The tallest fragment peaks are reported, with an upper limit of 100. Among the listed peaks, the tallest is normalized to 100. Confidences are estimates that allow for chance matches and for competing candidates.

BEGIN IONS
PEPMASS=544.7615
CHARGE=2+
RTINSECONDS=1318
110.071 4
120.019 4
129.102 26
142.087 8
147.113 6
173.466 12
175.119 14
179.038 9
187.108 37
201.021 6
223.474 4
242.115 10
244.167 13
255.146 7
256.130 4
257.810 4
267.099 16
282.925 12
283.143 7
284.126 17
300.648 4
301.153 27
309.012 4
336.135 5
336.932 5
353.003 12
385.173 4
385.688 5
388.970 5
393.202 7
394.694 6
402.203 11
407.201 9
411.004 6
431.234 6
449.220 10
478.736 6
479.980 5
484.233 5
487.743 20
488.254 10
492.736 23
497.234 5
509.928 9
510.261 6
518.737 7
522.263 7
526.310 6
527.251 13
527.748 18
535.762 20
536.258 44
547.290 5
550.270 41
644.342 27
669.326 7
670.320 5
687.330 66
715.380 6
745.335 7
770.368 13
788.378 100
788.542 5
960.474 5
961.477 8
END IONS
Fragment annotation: {"y1 +R": 175.12, "y2 +C[Carboxymethyl]": 336.14, "y3 +L": 449.22, "y4 +T": 550.27, "y5 +H": 687.33, "y6 +T": 788.38, "y6 2+": 394.69, "y7 2+ +K[Carboxymethyl]": 487.74, "b2 +NK[Carboxymethyl]": 301.15, "b3 +T": 402.20, "y5-H2O": 669.33, "y6-H2O": 770.37, "y6-H2O 2+": 385.69, "y7-H2O 2+": 478.74, "b2-H2O": 283.14, "b2-NH3": 284.13, "b3-NH3": 385.17, "prec-H2O 2+": 535.76, "prec-NH3 2+": 536.26, "imm. H": 110.07}
Leading candidate: NK[Carboxymethyl]THTLC[Carboxymethyl]R - 75%; else other - 25%
Neutral mass: 1087.508 Da

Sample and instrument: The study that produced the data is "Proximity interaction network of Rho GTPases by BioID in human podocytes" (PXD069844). Organism: Homo sapiens. Conditions of this sample: material: immortalized podocytes, streptavidin pulldown; treatment: BioID bait Cdc42; genotype: wild type. Proteins were cut into peptides with trypsin. Instrument used: Orbitrap Fusion.